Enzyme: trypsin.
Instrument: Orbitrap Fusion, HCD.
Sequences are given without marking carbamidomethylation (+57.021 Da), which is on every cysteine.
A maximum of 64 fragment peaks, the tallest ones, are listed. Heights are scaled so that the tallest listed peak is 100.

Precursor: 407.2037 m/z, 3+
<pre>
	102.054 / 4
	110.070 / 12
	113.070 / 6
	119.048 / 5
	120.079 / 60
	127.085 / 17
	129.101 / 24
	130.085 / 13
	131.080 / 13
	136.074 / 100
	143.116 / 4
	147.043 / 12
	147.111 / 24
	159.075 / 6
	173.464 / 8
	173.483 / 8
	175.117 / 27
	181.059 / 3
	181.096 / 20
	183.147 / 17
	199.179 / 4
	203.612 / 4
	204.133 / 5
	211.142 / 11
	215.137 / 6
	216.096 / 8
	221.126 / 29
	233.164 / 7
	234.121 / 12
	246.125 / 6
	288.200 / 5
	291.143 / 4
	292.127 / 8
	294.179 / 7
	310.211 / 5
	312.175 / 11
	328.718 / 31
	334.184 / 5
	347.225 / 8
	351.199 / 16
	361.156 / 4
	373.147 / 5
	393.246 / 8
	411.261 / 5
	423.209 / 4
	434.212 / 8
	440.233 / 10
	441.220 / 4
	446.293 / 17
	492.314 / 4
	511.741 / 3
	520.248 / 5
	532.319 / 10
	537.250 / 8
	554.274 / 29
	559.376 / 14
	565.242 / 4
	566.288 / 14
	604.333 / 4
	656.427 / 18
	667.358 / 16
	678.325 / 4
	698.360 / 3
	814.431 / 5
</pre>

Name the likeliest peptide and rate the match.
* YQNFLNQHR - 0.99

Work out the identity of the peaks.
110.070 is immonium H, 120.079 is immonium F, 136.074 is immonium Y, 175.117 is y1, 292.127 is b2, 312.175 is y2, 334.184 is y5++, 423.209 is y3-NH3, 440.233 is y3, 520.248 is y8-NH3++, 537.250 is y4-NH3, 554.274 is y4, 667.358 is y5, 814.431 is y6

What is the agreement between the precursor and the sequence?
Against the calculated m/z of 407.2037, the error is -0.1 ppm.

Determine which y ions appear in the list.
y1, y2, y3, y4, y5 and y6.

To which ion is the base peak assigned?
The peak at m/z 136.074 belongs to immonium Y, i.e. the immonium ion of tyrosine.

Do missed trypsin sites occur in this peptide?
It has none.